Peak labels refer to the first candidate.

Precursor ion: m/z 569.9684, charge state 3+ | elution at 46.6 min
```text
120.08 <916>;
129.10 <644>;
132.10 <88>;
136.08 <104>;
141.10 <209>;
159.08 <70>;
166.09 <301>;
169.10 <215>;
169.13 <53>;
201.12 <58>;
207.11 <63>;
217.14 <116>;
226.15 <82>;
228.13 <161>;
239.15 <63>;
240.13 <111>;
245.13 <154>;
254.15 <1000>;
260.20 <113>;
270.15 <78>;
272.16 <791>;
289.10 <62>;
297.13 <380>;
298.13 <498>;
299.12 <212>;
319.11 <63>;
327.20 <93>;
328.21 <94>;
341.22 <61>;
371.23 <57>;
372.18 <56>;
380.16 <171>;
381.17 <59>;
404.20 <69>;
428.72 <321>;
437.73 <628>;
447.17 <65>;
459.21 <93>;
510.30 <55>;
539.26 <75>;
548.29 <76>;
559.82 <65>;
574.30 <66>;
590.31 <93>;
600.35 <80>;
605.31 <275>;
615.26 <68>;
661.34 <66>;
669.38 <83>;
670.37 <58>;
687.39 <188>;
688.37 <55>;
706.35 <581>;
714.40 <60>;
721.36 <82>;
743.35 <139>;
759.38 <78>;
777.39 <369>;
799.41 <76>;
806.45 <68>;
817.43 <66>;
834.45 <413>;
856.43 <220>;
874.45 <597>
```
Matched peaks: 132.10 = y1, 260.20 = y2, 548.29 = y4, 605.31 = y5, 706.35 = y6, 777.39 = y7, 874.45 = y8, 437.73 = y8^2+, 600.35 = b5, 687.39 = b6, 834.45 = b7, 371.23 = y3-NH3, 759.38 = y7-H2O, 856.43 = y8-H2O, 428.72 = y8-H2O^2+, 669.38 = b6-H2O, 670.37 = b6-NH3, 817.43 = b7-NH3, 806.45 = a7, 141.10 = int(PA-CO), 159.08 = int(TG), 169.10 = int(PA), 201.12 = int(IS), 228.13 = int(LN), 270.15 = int(PAT), 289.10 = int(C(cam)Q), 319.11 = int(TGC(cam)), 341.22 = int(LNI), 447.17 = int(TGC(cam)Q), 615.26 = int(PATGC(cam)Q), 120.08 = Imm-F
Interpretation: MKLNISFPATGC(cam)QKL
Reliability: 0.95
Molecular formula: C75H126N20O21S2; Share of listed intensity explained: 51%; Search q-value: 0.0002; Protein match: Small ribosomal subunit protein eS6 (RPS6, P62753); Residues: 1-15; Protein's organism: Homo sapiens; Precursor neutral mass: 1706.883 Da; Residues the ladder does not order: M1-I5, C12-Q13

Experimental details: The sample was sourced from Homo sapiens. Sample details: strain: HEK 293T; extract: chymotrypsin digest. The digestion used chymotrypsin. MS2 spectra: HCD, acquired on Q Exactive.